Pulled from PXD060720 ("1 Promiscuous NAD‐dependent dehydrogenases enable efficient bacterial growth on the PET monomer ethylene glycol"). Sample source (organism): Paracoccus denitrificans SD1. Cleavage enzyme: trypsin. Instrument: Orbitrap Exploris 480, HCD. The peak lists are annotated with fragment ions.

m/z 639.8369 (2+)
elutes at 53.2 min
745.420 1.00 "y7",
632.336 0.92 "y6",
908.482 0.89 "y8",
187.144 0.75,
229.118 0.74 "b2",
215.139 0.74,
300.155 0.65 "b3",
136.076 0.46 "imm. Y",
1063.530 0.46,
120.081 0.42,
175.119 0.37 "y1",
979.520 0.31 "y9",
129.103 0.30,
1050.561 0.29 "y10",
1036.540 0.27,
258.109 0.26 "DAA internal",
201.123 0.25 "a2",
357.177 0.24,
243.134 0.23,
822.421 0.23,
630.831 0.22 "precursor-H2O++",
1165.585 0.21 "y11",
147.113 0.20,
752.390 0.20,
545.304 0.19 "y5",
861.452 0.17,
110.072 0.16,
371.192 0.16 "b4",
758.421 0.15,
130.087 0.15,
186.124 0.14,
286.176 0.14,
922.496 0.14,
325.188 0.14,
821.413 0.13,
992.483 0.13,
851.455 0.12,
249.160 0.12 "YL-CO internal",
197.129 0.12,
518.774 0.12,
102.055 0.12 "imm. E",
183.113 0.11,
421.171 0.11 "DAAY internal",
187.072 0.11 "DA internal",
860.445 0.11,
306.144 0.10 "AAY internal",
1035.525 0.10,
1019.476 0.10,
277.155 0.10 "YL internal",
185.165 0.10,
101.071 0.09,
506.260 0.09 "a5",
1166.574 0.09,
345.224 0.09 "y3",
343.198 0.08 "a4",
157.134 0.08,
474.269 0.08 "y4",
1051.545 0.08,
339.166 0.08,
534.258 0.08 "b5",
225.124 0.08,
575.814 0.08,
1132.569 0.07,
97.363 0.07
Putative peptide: LDAAYLSAEVAR
Probability correct: 99%
Formula: C56H91N15O19
Theoretical neutral mass: 1277.6616 Da
Error: -1.8 ppm
Cleavages seen: 10 of 11
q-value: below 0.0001
Protein: RND efflux system, outer membrane lipoprotein, NodT family (Pden_2943, A1B683)
Measured neutral mass: 1277.659 Da